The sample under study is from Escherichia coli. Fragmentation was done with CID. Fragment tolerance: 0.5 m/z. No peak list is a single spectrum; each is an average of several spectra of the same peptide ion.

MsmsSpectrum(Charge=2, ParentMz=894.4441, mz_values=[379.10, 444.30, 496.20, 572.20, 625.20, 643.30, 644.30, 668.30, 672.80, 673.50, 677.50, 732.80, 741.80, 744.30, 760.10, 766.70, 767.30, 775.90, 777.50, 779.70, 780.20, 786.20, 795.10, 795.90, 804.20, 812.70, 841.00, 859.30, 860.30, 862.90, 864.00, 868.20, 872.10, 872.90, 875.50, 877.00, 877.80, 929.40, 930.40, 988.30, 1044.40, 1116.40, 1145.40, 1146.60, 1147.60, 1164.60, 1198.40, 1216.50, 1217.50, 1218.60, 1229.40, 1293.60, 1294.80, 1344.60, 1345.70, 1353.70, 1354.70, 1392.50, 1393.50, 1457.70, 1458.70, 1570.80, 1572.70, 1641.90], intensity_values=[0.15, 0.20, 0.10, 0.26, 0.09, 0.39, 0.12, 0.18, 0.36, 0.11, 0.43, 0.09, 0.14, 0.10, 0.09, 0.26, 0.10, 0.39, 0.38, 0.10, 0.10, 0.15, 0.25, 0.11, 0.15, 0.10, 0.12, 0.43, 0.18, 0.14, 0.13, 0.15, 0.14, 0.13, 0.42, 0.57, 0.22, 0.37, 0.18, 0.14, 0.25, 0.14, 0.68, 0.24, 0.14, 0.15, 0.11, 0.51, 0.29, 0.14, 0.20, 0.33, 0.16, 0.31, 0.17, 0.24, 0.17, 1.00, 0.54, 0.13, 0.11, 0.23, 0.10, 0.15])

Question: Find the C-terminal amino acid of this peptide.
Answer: Residue: lysine (K).

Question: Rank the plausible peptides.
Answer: YAAEHATDEQIDLLAK
Probability: 99%
Alternative assignments: nothing close

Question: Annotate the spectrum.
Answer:
| m/z | ion |
|---|---|
| 444.30 | y4+ |
| 572.20 | b5+ |
| 625.20 | b6-H2O+ |
| 643.30 | b6+ |
| 644.30 | b6+ iso1 |
| 672.80 | b12++ |
| 677.50 | y12++ |
| 741.80 | y13++ |
| 744.30 | b7+ |
| 777.50 | y14++ |
| 859.30 | b8+ |
| 860.30 | b8+ iso1 |
| 929.40 | y8+ |
| 930.40 | y8+ iso1 |
| 988.30 | b9+ |
| 1044.40 | y9+ |
| 1116.40 | b10+ |
| 1145.40 | y10+ |
| 1146.60 | y10+ iso1 |
| 1216.50 | y11+ |
| 1217.50 | y11+ iso1 |
| 1229.40 | b11+ |
| 1344.60 | b12+ |
| 1345.70 | b12+ iso1 |
| 1353.70 | y12+ |
| 1354.70 | y12+ iso1 |
| 1457.70 | b13+ |
| 1458.70 | b13+ iso1 |
| 1570.80 | b14+ |
| 1641.90 | b15+ |